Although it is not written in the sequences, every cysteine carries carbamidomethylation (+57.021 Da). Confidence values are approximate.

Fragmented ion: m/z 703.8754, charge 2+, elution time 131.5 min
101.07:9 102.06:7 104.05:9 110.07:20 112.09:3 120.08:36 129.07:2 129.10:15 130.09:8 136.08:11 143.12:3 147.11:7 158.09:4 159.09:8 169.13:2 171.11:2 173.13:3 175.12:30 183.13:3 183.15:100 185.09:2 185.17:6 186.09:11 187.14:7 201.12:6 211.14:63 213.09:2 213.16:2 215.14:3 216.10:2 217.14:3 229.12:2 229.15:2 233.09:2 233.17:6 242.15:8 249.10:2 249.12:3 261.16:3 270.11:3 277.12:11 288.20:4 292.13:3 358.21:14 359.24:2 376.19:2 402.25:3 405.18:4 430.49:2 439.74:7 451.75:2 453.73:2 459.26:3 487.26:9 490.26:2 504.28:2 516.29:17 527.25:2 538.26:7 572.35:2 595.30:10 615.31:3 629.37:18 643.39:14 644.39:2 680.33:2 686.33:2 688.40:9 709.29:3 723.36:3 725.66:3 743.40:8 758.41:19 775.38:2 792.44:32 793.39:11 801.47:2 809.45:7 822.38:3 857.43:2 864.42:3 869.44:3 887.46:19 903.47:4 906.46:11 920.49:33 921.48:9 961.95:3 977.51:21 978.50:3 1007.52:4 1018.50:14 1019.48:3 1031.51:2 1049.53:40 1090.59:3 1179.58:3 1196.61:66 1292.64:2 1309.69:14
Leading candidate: PLFEQYINNLR
Chance of being right: 99%
Lower-ranked matches: none
Modifications: none; Formula: C65H99N17O18; Precursor error: +0.6 ppm; Explained intensity: 60%; Cleavages seen: 10 of 10; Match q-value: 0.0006; Peptide ends: one end was not made by the enzyme; Order not fixed by the main ion series: none
Ion assignments: 183.15 [a2+]; 1196.61 [y9+]; 211.14 [b2+]; 1049.53 [y8+]; 120.08 [imm. F]; 920.49 [y7+]; 792.44 [y6+]; 175.12 [y1+]; 629.37 [y5+]; 516.29 [y4+]; 358.21 [b3+]; 1309.69 [y10+]; 277.12 [internal FE]; 136.08 [imm. Y]; 487.26 [b4+]; 101.07 [imm. Q]; 102.06 [imm. E]; 233.17 [internal LF-CO]; 405.18 [internal FEQ]; 903.47 [y7-NH3+]; 158.09 [y1-NH3+]; 288.20 [y2+]; 292.13 [internal QY]; 261.16 [internal LF]; 112.09 [imm. R-NH3]; 402.25 [y3+]; 249.12 [internal FE-CO]; 459.26 [a4+]; 1179.58 [y9-NH3+]; 615.31 [b5+]

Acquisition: The biological source of the sample is Homo sapiens. The sample: material: tumor tissue; clinical group: adamantinomatous craniopharyngioma. The digest was prepared with trypsin. How were the spectra acquired? On Q Exactive Plus, using HCD.